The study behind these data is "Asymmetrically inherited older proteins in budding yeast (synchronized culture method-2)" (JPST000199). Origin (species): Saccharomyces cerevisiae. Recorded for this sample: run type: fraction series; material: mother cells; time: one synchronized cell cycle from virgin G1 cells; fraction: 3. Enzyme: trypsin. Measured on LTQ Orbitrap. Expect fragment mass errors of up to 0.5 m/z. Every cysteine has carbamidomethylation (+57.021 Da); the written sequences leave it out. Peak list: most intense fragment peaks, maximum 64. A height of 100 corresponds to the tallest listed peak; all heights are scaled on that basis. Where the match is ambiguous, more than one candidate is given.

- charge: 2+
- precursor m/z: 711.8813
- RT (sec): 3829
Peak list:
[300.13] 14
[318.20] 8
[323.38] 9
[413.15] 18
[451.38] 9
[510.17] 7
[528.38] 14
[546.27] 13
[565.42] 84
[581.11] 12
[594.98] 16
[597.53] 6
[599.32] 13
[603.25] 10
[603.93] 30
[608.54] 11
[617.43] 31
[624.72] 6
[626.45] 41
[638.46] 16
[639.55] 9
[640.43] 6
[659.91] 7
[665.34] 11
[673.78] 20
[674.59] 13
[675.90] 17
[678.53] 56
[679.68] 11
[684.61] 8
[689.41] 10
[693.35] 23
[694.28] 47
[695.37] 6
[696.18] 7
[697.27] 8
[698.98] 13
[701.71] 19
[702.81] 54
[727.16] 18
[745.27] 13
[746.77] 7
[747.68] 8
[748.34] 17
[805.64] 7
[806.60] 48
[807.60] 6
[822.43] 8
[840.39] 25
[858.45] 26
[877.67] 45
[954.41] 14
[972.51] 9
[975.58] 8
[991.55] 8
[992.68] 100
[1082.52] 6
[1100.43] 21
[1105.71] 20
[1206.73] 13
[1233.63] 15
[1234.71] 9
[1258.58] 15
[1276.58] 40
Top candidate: SETIDAQINQGLK(+6)
Confidence: secure
Lower-ranked matches: nothing close
Modified residues: a heavy SILAC label on K13 | Elemental formula: C53[13C]6H101N17O23 | Mass error: +1.6 ppm | Share of listed intensity explained: 51% | Cleavages seen: 9 of 12 | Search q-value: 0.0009 | From protein: Uncharacterized protein YOL098C (YOL098C, Q12496) | Protein positions: 623-635 | Protein's organism: Saccharomyces cerevisiae | Precursor neutral mass: 1421.748 Da | Order not shown by the fragments: S1-E2, G11-K13
Peak labels:
m/z 300.13: b3-H2O
m/z 318.20: b3
m/z 323.38: y3
m/z 451.38: y4
m/z 528.38: b5-H2O
m/z 546.27: b5
m/z 565.42: y5
m/z 599.32: b6-H2O
m/z 603.93: y11++
m/z 617.43: b6
m/z 678.53: y6
m/z 679.68: y6 isotope
m/z 702.81: parent-H2O++
m/z 806.60: y7
m/z 807.60: y7 isotope
m/z 858.45: b8
m/z 877.67: y8
m/z 972.51: b9
m/z 975.58: y9-NH3
m/z 992.68: y9
m/z 1082.52: b10-H2O
m/z 1105.71: y10
m/z 1206.73: y11